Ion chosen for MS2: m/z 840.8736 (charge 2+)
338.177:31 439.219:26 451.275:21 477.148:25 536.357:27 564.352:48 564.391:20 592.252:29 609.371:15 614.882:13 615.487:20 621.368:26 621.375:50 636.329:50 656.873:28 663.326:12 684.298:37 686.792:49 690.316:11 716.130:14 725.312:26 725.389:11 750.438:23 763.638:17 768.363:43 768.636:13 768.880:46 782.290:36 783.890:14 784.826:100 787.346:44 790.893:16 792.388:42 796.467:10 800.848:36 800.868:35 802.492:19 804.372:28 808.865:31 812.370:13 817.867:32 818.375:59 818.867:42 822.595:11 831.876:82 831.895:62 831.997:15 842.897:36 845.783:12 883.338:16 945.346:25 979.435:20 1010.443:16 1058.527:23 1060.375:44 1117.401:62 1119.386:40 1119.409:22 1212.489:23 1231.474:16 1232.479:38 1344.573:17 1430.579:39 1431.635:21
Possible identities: {"LHSLLGDY[Phospho]Y[Phospho]QAIK": "confident, 99%"}
Modifications: phosphorylation on Y8 and phosphorylation on Y9; Formula: C71H111N17O26P2; Calculated monoisotopic mass: 1679.7361 Da; Intensity explained: 25%; Source protein: Eukaryotic translation initiation factor 3 subunit L (EIF3L, Q9Y262); Location: 280-292; Organism: Homo sapiens; Observed mass: 1679.733 Da; Residues whose order the peaks leave open: L1-H2, Y9-K13
Assignments:
338.177 31 b_3
439.219 26 unknown
451.275 21 b_4
477.148 25 unknown
536.357 27 a_5
564.352 48 b_5
564.391 20 unknown
592.252 29 unknown
609.371 15 unknown
614.882 13 unknown
615.487 20 unknown
621.368 26 unknown
621.375 50 b_6
636.329 50 unknown
656.873 28 unknown
663.326 12 unknown
684.298 37 unknown
686.792 49 unknown
690.316 11 unknown
716.130 14 unknown
725.312 26 unknown
725.389 11 unknown
750.438 23 unknown
763.638 17 unknown
768.363 43 unknown
768.636 13 unknown
768.880 46 unknown
782.290 36 unknown
783.890 14 unknown
784.826 100 unknown
787.346 44 unknown
790.893 16 unknown
792.388 42 unknown
796.467 10 unknown
800.848 36 unknown
800.868 35 unknown
802.492 19 unknown
804.372 28 unknown
808.865 31 unknown
812.370 13 unknown
817.867 32 unknown
818.375 59 unknown
818.867 42 unknown
822.595 11 unknown
831.876 82 precursor-H2O++
831.895 62 unknown
831.997 15 unknown
842.897 36 unknown
845.783 12 unknown
883.338 16 unknown
945.346 25 y_6
979.435 20 b_8
1010.443 16 unknown
1058.527 23 unknown
1060.375 44 y_7
1117.401 62 y_8
1119.386 40 unknown
1119.409 22 unknown
1212.489 23 y_9-H2O
1231.474 16 unknown
1232.479 38 unknown
1344.573 17 unknown
1430.579 39 y_11
1431.635 21 unknown

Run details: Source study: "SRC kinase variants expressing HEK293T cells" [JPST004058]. The material is from Homo sapiens. The sample: strain: HEK293T; material: cell lysate; extract: TiO2 phosphopeptide enrichment. Digestion of the proteins employed trypsin.